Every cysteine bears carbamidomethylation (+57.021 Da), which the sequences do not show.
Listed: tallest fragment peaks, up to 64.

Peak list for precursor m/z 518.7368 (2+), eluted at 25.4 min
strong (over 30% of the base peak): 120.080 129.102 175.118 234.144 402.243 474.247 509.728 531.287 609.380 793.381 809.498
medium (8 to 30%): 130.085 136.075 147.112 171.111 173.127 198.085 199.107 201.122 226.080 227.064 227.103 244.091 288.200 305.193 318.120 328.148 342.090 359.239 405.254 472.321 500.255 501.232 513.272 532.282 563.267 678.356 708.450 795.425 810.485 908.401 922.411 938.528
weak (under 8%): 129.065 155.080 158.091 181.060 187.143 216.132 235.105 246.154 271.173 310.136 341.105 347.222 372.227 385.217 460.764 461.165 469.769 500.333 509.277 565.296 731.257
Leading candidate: QDDFENLR 0.99
Mods: none
Chemical formula: C43H65N13O17
Matched intensity: 46%
Bonds covered: 7 of 7
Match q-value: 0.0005
Source protein: CDK-activating kinase assembly factor MAT1 (mnat-1, O17245)
Precursor neutral mass: 1035.459 Da
Matched peaks: [(175.118, "y1"), (288.200, "y2"), (402.243, "y3"), (531.287, "y4"), (678.356, "y5"), (793.381, "y6"), (908.401, "y7"), (244.091, "b2"), (158.091, "y1-NH3"), (271.173, "y2-NH3"), (385.217, "y3-NH3"), (513.272, "y4-H2O"), (226.080, "b2-H2O"), (227.064, "b2-NH3"), (341.105, "b3-H2O"), (342.090, "b3-NH3"), (731.257, "b6-H2O"), (509.728, "parent-H2O^2+"), (120.080, "immonium F")]

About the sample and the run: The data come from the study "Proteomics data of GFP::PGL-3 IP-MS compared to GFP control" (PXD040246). The analysed material came from Caenorhabditis elegans. Experimental condition: material: embryos; treatment: heat stress (26 °C); extract: GFP-Trap immunoprecipitation. enzyme=trypsin. The instrument in this experiment was Orbitrap Exploris 480; ions were fragmented by HCD.